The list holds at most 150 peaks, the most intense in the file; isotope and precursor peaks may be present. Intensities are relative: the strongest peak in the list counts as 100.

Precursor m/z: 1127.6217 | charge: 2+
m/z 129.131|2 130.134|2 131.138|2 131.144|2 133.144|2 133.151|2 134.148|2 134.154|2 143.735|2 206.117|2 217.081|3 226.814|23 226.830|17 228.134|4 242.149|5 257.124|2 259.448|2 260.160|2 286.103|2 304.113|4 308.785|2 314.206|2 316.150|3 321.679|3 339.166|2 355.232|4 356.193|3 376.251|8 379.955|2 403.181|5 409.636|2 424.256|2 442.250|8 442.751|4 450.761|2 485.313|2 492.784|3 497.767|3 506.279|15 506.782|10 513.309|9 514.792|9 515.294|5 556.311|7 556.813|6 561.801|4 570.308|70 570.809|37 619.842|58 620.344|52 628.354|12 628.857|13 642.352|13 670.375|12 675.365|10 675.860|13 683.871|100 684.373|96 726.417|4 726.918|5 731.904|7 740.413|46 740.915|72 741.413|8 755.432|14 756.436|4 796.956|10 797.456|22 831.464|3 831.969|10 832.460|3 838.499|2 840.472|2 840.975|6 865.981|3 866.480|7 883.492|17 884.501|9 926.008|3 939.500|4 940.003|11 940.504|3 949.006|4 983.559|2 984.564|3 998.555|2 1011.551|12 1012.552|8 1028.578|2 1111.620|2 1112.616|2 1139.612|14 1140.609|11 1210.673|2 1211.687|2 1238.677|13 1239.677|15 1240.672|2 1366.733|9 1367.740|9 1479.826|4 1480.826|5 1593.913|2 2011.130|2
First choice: (tmtpro)-AHELQQQVQILSSEVLGA - very strong
Mods: a TMTpro tag on the N-terminus
Molecular formula: C92[13C]7H165N25[15N]2O32
Error: -0.0 ppm
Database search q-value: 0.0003
Source protein: Chemotaxis protein (B9G79_03120, A0A1Z3N586)
Position in protein: 468-485
Species: Bdellovibrio bacteriovorus
Residues the ladder does not order: S13-V15, L16-A18
Peak annotations:
* 260.160 = y3
* 940.003 = y17++
* 376.251 = b1
* 513.309 = b2
* 642.352 = b3
* 755.432 = b4
* 883.492 = b5
* 1011.551 = b6
* 1139.612 = b7
* 1238.677 = b8
* 1366.733 = b9
* 683.871 = b9++
* 1479.826 = b10
* 740.413 = b10++
* 796.956 = b11++
* 840.472 = b12++
* 242.149 = y3-H2O
* 998.555 = y10-H2O
* 675.365 = b9-NH3++
* 731.904 = b10-NH3++
* 831.464 = b12-H2O++
* 939.500 = b14-H2O++
* 485.313 = a2
* 983.559 = a6
* 1111.620 = a7
* 217.081 = internal SE
* 228.134 = internal QV
* 257.124 = internal QQ
* 286.103 = internal SSE-H2O
* 304.113 = internal SSE
* 314.206 = internal ILS
* 316.150 = internal SEV
* 355.232 = internal QIL
* 356.193 = internal QQV
* 403.181 = internal SSEV
* 129.131 = tag reporter
* 130.134 = tag reporter
* 131.138 = tag reporter
* 131.144 = tag reporter
* 133.144 = tag reporter
* 133.151 = tag reporter
* 134.148 = tag reporter
* 134.154 = tag reporter
* 675.860 = b9-NH3++ iso1
* 684.373 = b9++ iso1
* 740.915 = b10++ iso1
* 741.413 = b10++ iso2
* 756.436 = b4 iso1
* 884.501 = b5 iso1
* 940.504 = y17++ iso1
* 1012.552 = b6 iso1
* 1112.616 = a7 iso1
* 1140.609 = b7 iso1
* 1239.677 = b8 iso1
* 1240.672 = b8 iso2
* 1367.740 = b9 iso1
* 1480.826 = b10 iso1

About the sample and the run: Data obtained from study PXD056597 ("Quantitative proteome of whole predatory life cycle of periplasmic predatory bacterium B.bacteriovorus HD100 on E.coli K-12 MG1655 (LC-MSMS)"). Taxonomy: Bdellovibrio bacteriovorus HD100. Experimental condition: strain: HD100 and K-12 MG1655; material: cell pellet; genotype: wild type; medium: Ca/HEPES buffer. Digested with trypsin. The mass spectrometer used for acquisition was Orbitrap Fusion Lumos.